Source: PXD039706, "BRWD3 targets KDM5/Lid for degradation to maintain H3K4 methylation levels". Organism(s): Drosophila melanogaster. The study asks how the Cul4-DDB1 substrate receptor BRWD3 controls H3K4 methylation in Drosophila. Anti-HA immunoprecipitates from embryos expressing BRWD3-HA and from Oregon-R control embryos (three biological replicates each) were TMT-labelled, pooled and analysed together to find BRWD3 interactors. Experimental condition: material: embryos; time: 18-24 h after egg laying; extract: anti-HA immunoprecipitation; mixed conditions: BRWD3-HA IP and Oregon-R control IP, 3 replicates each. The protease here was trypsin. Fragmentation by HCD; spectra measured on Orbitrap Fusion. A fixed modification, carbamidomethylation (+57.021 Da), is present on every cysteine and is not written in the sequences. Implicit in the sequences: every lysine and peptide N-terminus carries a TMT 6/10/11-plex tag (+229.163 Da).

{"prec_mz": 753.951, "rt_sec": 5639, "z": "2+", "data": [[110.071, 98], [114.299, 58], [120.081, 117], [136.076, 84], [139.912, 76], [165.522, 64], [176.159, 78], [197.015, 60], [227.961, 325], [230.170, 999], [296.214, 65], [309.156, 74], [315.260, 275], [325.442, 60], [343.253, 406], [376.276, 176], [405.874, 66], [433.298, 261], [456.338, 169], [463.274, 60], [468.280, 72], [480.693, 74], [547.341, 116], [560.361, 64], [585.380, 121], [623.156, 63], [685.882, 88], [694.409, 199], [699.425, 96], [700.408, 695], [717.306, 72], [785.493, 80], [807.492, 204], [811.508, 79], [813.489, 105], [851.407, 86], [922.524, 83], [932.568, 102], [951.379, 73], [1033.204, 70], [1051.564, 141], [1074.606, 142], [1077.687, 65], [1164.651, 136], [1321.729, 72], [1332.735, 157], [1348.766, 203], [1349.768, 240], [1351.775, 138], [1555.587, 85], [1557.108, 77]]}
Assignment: LLQ(deam)DLFNGK
Estimated probability: 0.99
Modified residues: deamidation on Q3
Formula: C64[13C]8H117N13[15N]2O19
Intensity explained: 58%
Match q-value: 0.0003
Protein's organism: Drosophila melanogaster
Neutral mass: 1505.887 Da
Residues the ladder does not order: none
Peak identities: [(120.081, "imm F"), (230.170, "cleaved tag"), (315.260, "a_1"), (343.253, "b_1"), (376.276, "y_1"), (433.298, "y_2"), (456.338, "b_2"), (547.341, "y_3"), (585.380, "b_3"), (694.409, "y_4"), (700.408, "b_4"), (785.493, "a_5"), (807.492, "y_5"), (813.489, "b_5"), (922.524, "y_6"), (1051.564, "y_7"), (1074.606, "b_7"), (1164.651, "y_8")]